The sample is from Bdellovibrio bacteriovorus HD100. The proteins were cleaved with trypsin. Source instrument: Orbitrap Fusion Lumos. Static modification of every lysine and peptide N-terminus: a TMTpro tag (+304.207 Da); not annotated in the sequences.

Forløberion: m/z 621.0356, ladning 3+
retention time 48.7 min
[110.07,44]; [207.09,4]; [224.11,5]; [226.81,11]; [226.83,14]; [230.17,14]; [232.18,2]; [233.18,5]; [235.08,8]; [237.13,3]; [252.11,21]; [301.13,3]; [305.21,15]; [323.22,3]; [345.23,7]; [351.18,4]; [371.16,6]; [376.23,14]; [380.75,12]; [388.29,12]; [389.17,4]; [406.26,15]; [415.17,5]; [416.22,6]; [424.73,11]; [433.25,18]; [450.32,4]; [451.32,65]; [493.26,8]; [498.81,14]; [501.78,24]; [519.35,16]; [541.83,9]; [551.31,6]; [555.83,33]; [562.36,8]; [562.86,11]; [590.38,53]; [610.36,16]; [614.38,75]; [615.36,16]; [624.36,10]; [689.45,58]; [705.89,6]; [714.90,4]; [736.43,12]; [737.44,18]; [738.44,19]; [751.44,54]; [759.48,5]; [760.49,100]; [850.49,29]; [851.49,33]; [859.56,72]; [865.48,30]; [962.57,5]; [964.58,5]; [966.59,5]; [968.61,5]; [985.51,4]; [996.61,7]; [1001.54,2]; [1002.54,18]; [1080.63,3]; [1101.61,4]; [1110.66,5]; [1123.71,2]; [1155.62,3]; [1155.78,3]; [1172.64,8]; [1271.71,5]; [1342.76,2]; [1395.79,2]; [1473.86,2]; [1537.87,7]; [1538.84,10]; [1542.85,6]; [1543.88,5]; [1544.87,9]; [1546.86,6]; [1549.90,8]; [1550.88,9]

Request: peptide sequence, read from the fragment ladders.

The precursor ion (m/z 621.0356, charge 3+) has a neutral mass of 1860.085 Da.

From a start of water plus a proton (19.018), the y ions read from the C-terminal end:
y1 451.32: +432.30 = K(+304.21)
y2 614.38: +163.06 = Y
y3 751.44: +137.06 = H
y4 865.48: +114.04 = N
y5 1002.54: +137.06 = H
y6 1101.61: +99.07 = V
y7 1172.64: +71.03 = A
y8 1271.71: +99.07 = V
y9 1342.76: +71.05 = A
Whole peptide (MH+) minus the last y ion: 518.33 = a mass that would fit L/I + T, after taking off the terminal +304.21

b series, read from the N-terminus, beginning at a proton (1.007):
b1 406.26: +405.25 = T with the terminal +304.21
b2 519.35: +113.09 = L/I
b3 590.38: +71.03 = A
b4 689.45: +99.07 = V
b5 760.49: +71.04 = A
b6 859.56: +99.07 = V
b7 996.61: +137.05 = H
b8 1110.66: +114.05 = N
Final b -> MH+ less water: 732.42 = residues not identified by this step

TLAVAVHNHYK matches; calculated mass 1860.087 Da. The masses do not tell L from I, so that choice is not read from the ladders.

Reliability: 0.99
Fragment matches: y1 = 451.32, y2 = 614.38, y3 = 751.44, y3(2+) = 376.23, y4 = 865.48, y4(2+) = 433.25, y5 = 1002.54, y5(2+) = 501.78, y6 = 1101.61, y6(2+) = 551.31, y7 = 1172.64, y8 = 1271.71, y9 = 1342.76, b1 = 406.26, b2 = 519.35, b3 = 590.38, b4 = 689.45, b5 = 760.49, b6 = 859.56, b7 = 996.61, b7(2+) = 498.81, b8 = 1110.66, b8(2+) = 555.83, b9(2+) = 624.36, b10(2+) = 705.89, y4-NH3(2+) = 424.73, y5-NH3(2+) = 493.26, y7-NH3 = 1155.62, precursor-NH3(3+) = 615.36, int HN-CO = 224.11, int VH = 237.13, int HN = 252.11, int HY = 301.13, int VHN = 351.18, int HNH = 389.17, int NHY = 415.17, imm. H = 110.07, cleaved tag = 305.21